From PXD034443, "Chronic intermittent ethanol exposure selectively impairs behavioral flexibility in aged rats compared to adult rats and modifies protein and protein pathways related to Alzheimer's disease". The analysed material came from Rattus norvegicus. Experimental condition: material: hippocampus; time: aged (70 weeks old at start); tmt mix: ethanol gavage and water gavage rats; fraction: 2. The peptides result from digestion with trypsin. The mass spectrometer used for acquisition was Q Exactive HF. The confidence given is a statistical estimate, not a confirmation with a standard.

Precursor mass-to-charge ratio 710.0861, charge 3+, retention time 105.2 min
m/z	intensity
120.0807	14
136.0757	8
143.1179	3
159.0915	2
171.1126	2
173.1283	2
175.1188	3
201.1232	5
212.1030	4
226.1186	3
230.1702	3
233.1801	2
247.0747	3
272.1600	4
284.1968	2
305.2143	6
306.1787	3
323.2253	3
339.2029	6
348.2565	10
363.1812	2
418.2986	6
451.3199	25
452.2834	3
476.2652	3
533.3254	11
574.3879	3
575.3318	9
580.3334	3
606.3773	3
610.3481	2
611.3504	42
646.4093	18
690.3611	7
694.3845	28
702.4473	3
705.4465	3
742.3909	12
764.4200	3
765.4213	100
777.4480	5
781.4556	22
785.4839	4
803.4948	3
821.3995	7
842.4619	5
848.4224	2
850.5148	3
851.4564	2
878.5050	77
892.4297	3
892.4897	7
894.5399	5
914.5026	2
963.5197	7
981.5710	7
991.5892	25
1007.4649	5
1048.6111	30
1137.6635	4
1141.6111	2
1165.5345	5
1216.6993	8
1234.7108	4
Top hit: (+304.21)-FGANAILGVSLAVC(+57.02)K(+304.21)
Posterior probability: 99%
Calculated mass: 2127.2371 Da; Precursor mass error: -0.3 ppm; Explained intensity: 68%; Neutral mass: 2127.236 Da
Interpreted peaks: 451.32 y1, 611.35 y2, 306.18 y2^2+, 781.46 y4, 894.54 y5, 981.57 y6, 1137.66 y8, 452.28 b1, 694.38 b4, 765.42 b5, 878.51 b6, 991.59 b7, 1048.61 b8, 1234.71 b10, 1216.70 b10-18, 850.51 a6, 143.12 internal LG-28, 171.11 internal LG, 173.13 internal SL-28, 201.12 internal SL, 272.16 internal SLA, 284.20 internal ILG, 120.08 F immonium, 305.21 tag ion
Likely also present: (+304.21)-LDLMDAGTDAMDVLMGR (3+), giving 175.12 y1, 363.18 y3, 476.27 y4, 533.33 b2, 575.33 y5, 646.41 b3, 690.36 y6, 777.45 b4, 821.40 y7, 963.52 b6, 1007.46 y9, 1165.53 y11